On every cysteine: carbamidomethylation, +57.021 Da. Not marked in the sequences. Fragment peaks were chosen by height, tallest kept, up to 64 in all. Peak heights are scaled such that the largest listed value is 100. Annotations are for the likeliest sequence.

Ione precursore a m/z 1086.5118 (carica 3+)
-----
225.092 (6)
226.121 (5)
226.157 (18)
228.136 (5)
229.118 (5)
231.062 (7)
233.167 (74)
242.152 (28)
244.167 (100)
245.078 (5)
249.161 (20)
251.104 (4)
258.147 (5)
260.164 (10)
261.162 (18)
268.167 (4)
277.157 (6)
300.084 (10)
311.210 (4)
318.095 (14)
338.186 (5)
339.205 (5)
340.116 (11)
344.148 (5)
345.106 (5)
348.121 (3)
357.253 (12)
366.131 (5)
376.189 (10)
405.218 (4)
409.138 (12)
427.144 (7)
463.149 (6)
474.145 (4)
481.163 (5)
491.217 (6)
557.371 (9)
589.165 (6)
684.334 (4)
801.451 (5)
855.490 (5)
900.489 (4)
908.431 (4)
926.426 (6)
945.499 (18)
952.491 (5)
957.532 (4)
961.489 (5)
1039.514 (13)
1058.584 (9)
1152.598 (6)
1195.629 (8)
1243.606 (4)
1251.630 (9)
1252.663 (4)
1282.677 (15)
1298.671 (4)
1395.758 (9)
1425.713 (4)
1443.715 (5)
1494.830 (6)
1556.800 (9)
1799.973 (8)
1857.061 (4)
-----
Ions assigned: nothing assigned
Proposed peptide: unknown

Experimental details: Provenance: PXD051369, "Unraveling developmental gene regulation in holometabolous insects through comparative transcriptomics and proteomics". Taxonomy: Bombyx mori. Recorded for this sample: material: whole animal; time: egg, freshly laid (white); stage: egg. Enzymatic digestion was performed using trypsin. These are HCD spectra acquired on Orbitrap Exploris 480.